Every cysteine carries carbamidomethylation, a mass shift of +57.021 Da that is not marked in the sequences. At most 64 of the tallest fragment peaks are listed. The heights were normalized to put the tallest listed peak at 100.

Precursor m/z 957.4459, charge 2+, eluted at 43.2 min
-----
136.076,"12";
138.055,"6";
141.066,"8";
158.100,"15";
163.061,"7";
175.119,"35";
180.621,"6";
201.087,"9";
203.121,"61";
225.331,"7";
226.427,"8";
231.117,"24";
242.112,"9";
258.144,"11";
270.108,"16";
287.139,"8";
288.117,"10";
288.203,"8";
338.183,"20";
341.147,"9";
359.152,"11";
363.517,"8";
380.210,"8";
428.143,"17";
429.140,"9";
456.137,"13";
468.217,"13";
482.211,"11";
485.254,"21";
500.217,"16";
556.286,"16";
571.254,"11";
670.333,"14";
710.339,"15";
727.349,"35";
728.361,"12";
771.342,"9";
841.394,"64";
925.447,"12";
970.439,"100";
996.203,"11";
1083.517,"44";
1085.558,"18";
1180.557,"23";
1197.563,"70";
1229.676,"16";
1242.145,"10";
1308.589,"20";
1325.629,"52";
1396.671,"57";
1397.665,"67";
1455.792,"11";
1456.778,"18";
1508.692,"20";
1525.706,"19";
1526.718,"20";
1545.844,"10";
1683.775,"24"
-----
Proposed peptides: {"MVGTEAQNIENGNAFYR": 0.99}
Mods: none; Monoisotopic mass: 1912.8738 Da; Error: +1.8 ppm; Intensity explained: 76%; Bonds covered: 14 of 16; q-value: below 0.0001; Residues whose order the peaks leave open: M1-V2, G3-T4
Fragment ions: immonium Y at 136.076; y1 at 175.119; int EA at 201.087; a2 at 203.121; b2 at 231.117; int VGT at 258.144; int GTE-H2O at 270.108; int GTE at 288.117; y2 at 338.183; y3-NH3 at 468.217; y3 at 485.254; b5-H2O at 500.217; y4 at 556.286; b6-H2O at 571.254; y5 at 670.333; y6-NH3 at 710.339; y6 at 727.349; y7 at 841.394; y8 at 970.439; y9 at 1083.517; y10-NH3 at 1180.557; y10 at 1197.563; y11-NH3 at 1308.589; y11 at 1325.629; y12 at 1396.671; y12 isotope at 1397.665; y13-NH3 at 1508.692; y13 at 1525.706; y13 isotope at 1526.718; y15 at 1683.775

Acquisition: enzyme=trypsin. Precursor fragmentation: HCD.